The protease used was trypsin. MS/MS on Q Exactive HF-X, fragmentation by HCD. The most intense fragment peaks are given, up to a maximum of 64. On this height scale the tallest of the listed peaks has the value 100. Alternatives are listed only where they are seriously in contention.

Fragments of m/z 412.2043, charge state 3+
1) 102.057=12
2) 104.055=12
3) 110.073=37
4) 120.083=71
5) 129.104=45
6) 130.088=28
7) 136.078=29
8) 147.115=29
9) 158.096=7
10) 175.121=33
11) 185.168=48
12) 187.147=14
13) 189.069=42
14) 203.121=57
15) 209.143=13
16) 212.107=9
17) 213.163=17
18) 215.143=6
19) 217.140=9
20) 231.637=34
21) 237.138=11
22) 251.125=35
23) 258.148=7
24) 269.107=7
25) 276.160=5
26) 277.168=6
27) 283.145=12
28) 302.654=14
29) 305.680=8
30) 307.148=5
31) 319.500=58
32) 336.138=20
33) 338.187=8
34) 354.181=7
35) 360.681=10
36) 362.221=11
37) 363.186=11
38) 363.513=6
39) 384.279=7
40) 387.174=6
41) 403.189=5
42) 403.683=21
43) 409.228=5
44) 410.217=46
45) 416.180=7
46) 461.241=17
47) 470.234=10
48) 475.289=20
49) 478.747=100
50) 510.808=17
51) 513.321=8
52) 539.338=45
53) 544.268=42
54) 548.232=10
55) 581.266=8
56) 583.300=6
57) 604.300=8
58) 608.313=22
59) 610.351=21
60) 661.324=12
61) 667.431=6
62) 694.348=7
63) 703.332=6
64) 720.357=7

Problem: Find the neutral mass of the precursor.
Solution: 1233.591 Da, where the mass equals 3 times (m/z − 1.00728).

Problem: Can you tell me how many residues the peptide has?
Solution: 9 residues in total.

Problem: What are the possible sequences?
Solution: FMHVEEMRR
ID confidence: 99%

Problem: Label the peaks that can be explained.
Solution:
- 102.057: immonium E
- 104.055: immonium M
- 110.073: immonium H
- 120.083: immonium F
- 158.096: y1-NH3+
- 175.121: y1+
- 231.637: y3++
- 251.125: a2+
- 319.500: y7+++
- 360.681: y5++
- 387.174: b6++
- 410.217: y6++
- 416.180: b3+
- 470.234: y7-NH3++
- 478.747: y7++
- 544.268: y8++
- 703.332: y5-NH3+
- 720.357: y5+